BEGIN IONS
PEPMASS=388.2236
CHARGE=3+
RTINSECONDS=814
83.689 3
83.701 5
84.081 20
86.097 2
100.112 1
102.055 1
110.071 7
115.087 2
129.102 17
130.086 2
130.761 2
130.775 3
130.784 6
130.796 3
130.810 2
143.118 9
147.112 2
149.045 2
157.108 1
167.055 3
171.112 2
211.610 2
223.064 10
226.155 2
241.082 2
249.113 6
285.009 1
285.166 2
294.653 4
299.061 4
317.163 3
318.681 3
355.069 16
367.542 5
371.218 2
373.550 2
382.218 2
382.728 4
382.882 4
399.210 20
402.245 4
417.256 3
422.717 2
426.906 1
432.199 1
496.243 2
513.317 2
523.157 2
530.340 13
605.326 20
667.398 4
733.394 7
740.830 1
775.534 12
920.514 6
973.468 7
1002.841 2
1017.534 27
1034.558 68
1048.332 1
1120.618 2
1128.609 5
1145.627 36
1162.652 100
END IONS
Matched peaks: y1 +K (147.112); y3 +RN (417.256); y4 +L (530.340); y5 +H (667.398); y6 2+ +P (382.728); b2 +RQ (285.166); b3 +N (399.210); b5 2+ +PH (317.163); y1-H2O (129.102); y1-NH3 (130.086); y4-NH3 (513.317); a3 (371.218); prec-H2O 3+ (382.218); prec (1162.652); K-NH3 immonium (84.081); L/I immonium (86.097); H immonium (110.071)
What it could be:
- RQNPHLRNK (prob. 90%)
PTMs: none; Calculated mass: 1161.6479 Da; Mass error: +0.9 ppm; Cleavages seen: 6 of 8; Protein: DNA polymerase eta (POLH, Q9Y253); Residues: 24-32; Residues whose order the peaks leave open: R1-Q2, R7-N8

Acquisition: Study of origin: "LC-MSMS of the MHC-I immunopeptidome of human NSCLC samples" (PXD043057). Species of origin: Homo sapiens. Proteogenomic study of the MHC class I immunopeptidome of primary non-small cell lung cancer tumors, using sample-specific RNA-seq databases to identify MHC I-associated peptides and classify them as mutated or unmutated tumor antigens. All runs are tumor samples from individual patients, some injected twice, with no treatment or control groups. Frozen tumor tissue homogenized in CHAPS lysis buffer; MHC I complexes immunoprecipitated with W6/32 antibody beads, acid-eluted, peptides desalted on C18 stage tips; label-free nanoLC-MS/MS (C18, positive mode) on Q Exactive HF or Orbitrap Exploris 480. Sample conditions: material: lung tumor tissue; clinical group: non-small cell lung carcinoma; extract: MHC class I immunoprecipitation (W6/32), eluted peptides. Enzyme field: none; sample not digested.